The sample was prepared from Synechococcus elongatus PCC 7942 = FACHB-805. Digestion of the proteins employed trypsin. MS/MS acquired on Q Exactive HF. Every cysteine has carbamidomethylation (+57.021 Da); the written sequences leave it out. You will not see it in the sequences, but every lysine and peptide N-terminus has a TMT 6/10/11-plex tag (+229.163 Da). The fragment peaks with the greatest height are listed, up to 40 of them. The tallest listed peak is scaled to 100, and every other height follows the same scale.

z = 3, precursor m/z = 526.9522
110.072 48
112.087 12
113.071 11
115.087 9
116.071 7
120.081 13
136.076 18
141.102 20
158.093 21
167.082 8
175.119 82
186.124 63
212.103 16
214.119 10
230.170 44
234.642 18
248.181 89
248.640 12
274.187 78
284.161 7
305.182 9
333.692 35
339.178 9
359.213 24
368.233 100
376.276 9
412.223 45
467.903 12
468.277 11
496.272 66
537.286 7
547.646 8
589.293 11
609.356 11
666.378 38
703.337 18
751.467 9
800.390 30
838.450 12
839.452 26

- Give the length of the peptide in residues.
  12 residues in total.

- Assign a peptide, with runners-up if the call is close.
  EHLGLPNAEDVR, 99%

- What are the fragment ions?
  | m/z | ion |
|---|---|
| 110.07 | immonium H |
| 112.09 | immonium R-NH3 |
| 158.09 | y1-NH3 |
| 175.12 | y1 |
| 212.10 | int PN |
| 230.17 | cleaved tag |
| 248.64 | b2 2+ |
| 274.19 | y2 |
| 305.18 | b3 2+ |
| 333.69 | b4 2+ |
| 359.21 | b1 |
| 468.28 | a2 |
| 496.27 | b2 |
| 589.29 | y5 |
| 609.36 | b3 |
| 666.38 | b4 |
| 703.34 | y6 |
| 800.39 | y7 |

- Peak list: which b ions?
  b1, b2, b3 and b4.

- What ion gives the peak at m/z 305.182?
  m/z 305.182 is assigned as b3 2+, that is, the first 3 residues (EHL), charge 2+.

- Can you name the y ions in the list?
  y1, y2, y5, y6 and y7.